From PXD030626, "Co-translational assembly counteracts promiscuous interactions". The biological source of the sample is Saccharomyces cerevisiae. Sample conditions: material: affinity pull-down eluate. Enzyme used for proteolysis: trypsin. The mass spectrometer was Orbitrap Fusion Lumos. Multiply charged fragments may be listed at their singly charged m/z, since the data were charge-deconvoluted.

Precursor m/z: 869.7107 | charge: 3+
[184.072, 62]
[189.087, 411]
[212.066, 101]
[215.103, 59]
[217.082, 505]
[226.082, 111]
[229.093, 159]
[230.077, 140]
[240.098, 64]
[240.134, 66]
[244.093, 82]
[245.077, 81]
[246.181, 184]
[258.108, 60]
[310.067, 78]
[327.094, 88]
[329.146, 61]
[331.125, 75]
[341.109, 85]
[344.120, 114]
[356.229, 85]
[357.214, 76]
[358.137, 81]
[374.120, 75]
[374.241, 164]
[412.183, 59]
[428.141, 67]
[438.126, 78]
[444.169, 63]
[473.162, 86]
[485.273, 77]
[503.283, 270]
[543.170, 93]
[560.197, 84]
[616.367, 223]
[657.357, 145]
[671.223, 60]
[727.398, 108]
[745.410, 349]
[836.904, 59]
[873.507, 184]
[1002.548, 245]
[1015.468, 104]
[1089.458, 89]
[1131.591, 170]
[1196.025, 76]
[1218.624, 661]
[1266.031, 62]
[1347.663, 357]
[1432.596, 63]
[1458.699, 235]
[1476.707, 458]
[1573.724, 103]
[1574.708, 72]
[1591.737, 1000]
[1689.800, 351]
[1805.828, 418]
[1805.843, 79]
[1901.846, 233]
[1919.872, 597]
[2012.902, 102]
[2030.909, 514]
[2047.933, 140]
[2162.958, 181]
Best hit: SENNDQNDVDEESEEKEIEQVK
Certainty: very high
Competing matches: none in contention
Formula: C103H163N29O50; Calculated mass: 2606.1104 Da; From protein: Binder of USO1 and GRH1 protein 1 (BUG1, Q12191); Location: 75-96; Protein's organism: Saccharomyces cerevisiae; Order not fixed by the main ion series: S1-E2, D8-V9, V21-K22
Labelled peaks: 189.087: a2, 215.103: int(DV), 217.082: b2, 226.082: int(EN-H2O), 229.093: int(NN), 230.077: int(ND), 240.098: int(EQ-H2O), 244.093: int(EN), 245.077: int(DE), 246.181: y2, 258.108: int(EQ), 329.146: int(NDV), 331.125: b3, 344.120: int(NND), 356.229: y3-H2O, 357.214: y3-NH3, 358.137: int(ENN), 374.120: int(DEE), 374.241: y3, 428.141: b4-NH3, 473.162: int(ENND), 485.273: y4-H2O, 503.283: y4, 543.170: b5-NH3, 560.197: b5, 616.367: y5, 671.223: b6-NH3, 727.398: y6-H2O, 745.410: y6, 836.904: y14-H2O 2+, 873.507: y7, 1002.548: y8, 1015.468: y17-H2O 2+, 1131.591: y9, 1196.025: y20 2+, 1218.624: y10, 1347.663: y11, 1458.699: y12-H2O, 1476.707: y12, 1573.724: y13-H2O, 1574.708: y13-NH3, 1591.737: y13, 1805.828: y15, 1919.872: y16, 2030.909: y17-NH3, 2047.933: y17, 2162.958: y18